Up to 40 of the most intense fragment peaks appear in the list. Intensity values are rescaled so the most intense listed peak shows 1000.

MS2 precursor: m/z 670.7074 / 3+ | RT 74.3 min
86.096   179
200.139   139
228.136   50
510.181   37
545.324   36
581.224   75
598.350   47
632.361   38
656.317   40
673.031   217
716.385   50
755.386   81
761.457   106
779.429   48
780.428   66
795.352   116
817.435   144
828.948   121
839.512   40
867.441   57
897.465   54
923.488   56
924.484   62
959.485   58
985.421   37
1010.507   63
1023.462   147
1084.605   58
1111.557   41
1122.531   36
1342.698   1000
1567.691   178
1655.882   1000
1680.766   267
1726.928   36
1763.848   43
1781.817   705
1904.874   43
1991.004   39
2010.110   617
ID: IGIAPGAPFKVNQLTAEQR
Certainty: 0.60
Neutral mass: 2009.100 Da
Fragment annotation: 86.10 imm. L/I, 959.49 y8, 1655.88 y15, 1726.93 y16, 2010.11 prec

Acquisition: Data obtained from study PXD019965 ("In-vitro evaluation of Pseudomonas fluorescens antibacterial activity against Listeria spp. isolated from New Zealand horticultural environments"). Sample origin: Pseudomonas fluorescens. Sample conditions: material: cells; medium: BHI broth; time: 24 h growth; extract: whole-cell lysate, tryptic digest. Proteins were proteolysed with trypsin. Tandem mass spectra were obtained on TripleTOF 6600.